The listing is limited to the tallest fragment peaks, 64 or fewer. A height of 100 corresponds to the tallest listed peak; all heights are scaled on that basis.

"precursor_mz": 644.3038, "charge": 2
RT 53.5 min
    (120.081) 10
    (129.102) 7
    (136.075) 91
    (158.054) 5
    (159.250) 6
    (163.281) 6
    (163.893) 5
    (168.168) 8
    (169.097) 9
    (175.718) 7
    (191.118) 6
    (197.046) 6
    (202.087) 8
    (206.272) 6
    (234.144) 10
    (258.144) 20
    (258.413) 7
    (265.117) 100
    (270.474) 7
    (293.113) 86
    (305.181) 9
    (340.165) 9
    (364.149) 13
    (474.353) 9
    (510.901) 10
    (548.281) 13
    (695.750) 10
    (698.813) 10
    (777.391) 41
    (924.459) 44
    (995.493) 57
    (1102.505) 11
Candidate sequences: {"YEAFGTAGWASK": 0.99}
PTMs: none
Chemical formula: C60H82N14O18
Calculated monoisotopic mass: 1286.5932 Da
Error: -0.1 ppm
Matched intensity: 74%
Protein: Fructose-1,6-bisphosphate aldolase (THSYN_04835, A0A2K8U429)
Position in protein: 320-331
Neutral mass: 1286.593 Da
Order taken from the database: Y1-E2, G5-A7, G8-W9, S11-K12
Annotated peaks:
- y2, 234.14
- y3, 305.18
- y5, 548.28
- y8, 777.39
- y9, 924.46
- y10, 995.49
- b2, 293.11
- b3, 364.15
- y1-H2O, 129.10
- a2, 265.12
- immonium F, 120.08
- immonium Y, 136.08

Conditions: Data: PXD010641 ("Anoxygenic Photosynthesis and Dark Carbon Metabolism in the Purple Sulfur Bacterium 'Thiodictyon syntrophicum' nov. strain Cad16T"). Species of origin: Candidatus Thiodictyon syntrophicum str. Cad16. The protease used was trypsin. Fragmentation: HCD; instrument: Q Exactive.